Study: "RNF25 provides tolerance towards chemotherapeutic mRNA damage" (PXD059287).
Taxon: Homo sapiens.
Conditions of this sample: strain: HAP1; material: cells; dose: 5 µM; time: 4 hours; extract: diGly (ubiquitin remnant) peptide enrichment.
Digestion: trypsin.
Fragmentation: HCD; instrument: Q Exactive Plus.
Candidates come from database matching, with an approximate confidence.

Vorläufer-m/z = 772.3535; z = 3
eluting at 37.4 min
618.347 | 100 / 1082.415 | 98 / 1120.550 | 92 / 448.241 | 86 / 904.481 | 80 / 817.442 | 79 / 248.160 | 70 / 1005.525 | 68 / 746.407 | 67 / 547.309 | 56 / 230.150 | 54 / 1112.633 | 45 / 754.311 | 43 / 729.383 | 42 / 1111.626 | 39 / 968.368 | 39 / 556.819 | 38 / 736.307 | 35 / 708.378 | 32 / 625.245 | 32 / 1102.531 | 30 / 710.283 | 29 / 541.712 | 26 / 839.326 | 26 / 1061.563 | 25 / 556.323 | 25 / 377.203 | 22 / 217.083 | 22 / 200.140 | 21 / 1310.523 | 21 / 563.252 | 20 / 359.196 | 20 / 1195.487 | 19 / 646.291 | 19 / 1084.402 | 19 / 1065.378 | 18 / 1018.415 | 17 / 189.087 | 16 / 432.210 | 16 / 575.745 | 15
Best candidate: TKSDMM[Oxidation]EENIDTSAQAVAETK
Conf.: 90%
Other contenders: TKSDM[Oxidation]MEENIDTSAQAVAETK [5%]
Same sequence; the site is what is uncertain.
PTMs: oxidation on M6 | Monoisotopic mass: 2314.0305 Da | Mass error: +3.5 ppm | Explained intensity: 77% | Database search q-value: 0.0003 | From protein: High mobility group nucleosome-binding domain-containing protein 5 (HMGN5, P82970) | Protein positions: 47-67 | Measured neutral mass: 2314.039 Da | Order taken from the database: T1-K2, S3-D4, T20-K21
Assigned peaks, taking the likeliest candidate: 189.087 = int(TS); 217.083 = int(DT); 230.150 = b2; 248.160 = y2; 359.196 = y3-H2O; 377.203 = y3; 432.210 = b4; 448.241 = y4; 541.712 = b9++; 547.309 = y5; 563.252 = b5; 618.347 = y6; 646.291 = b6-CH4SO; 710.283 = b6; 729.383 = y7-NH3; 746.407 = y7; 817.442 = y8; 839.326 = b7; 904.481 = y9; 968.368 = b8; 1005.525 = y10; 1018.415 = b9-CH4SO; 1065.378 = b9-NH3; 1082.415 = b9; 1102.531 = y11-H2O; 1120.550 = y11; 1195.487 = b10; 1310.523 = b11